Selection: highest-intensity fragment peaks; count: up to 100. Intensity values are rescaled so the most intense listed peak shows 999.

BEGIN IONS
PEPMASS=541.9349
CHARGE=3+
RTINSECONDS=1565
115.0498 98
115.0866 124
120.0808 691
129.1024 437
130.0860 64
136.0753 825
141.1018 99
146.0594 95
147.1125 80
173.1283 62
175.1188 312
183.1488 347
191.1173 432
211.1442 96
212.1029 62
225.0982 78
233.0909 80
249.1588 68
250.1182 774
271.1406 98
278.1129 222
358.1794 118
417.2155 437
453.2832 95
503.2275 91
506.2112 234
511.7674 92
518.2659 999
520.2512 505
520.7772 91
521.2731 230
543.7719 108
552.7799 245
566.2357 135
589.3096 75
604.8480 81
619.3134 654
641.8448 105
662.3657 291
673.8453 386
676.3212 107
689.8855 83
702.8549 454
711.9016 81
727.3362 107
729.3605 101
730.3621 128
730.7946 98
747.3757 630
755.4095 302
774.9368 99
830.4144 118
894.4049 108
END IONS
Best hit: NYK(+114.04)PIM(+15.99)QTTGNAR
Certainty: very high
Mass error: -0.4 ppm
Matched intensity: 59%
Bonds covered: 8 of 12
Species: Mus musculus
Observed mass: 1622.783 Da
Residues the ladder does not order: N1-Y2, P4-I5, G10-A12
Marked peaks: 136.0753 -> imm(Y), 175.1188 -> y1, 183.1488 -> int(PI-CO), 211.1442 -> int(PI), 250.1182 -> a2, 278.1129 -> b2, 358.1794 -> int(PIM(+15.99)), 417.2155 -> y4, 453.2832 -> int(K(+114.04)PI), 503.2275 -> b3-NH3, 518.2659 -> y5, 520.2512 -> b3, 520.7772 -> y10-CH4SO^2, 543.7719 -> y10-H2O^2, 552.7799 -> y10^2, 619.3134 -> y6, 641.8448 -> y11-CH4SO^2, 673.8453 -> y11^2, 729.3605 -> y7-H2O, 747.3757 -> y7, 830.4144 -> y8-CH4SO, 894.4049 -> y8

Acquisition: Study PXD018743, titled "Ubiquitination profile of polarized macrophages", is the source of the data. Organism: Mus musculus. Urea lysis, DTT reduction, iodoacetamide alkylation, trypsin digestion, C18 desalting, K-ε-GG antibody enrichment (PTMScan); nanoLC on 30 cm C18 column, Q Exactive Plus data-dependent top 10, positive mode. The sample: material: macrophages; treatment: vehicle (PBS); extract: K-ε-GG ubiquitin remnant peptide enrichment. For digestion, trypsin was used. Fragmentation method: HCD.